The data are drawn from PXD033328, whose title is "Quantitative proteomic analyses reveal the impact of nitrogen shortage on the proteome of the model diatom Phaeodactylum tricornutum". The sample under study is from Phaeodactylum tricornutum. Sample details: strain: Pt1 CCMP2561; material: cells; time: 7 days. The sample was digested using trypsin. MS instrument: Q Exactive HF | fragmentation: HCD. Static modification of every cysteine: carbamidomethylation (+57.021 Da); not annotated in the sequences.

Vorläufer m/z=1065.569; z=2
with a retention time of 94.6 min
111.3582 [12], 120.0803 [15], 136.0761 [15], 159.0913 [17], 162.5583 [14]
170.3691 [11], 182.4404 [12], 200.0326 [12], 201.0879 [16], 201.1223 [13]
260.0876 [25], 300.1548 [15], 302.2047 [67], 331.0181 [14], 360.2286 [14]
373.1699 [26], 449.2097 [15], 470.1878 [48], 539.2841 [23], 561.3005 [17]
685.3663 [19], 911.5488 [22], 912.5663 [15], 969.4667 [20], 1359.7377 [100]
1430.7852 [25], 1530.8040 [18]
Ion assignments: y8 (911.55), y12 (1359.74), y13 (1430.79), b5-18 (470.19), a2 (201.12), internal SDG (260.09), internal SDGI (373.17), internal PQALE (539.28), imm. Y (136.08)
Assignment: EVSDGIVAPSYTPQALEILK
Match confidence: tentative, 60%
Not ruled out: something else (tentative, 40%)
Measured neutral mass: 2129.123 Da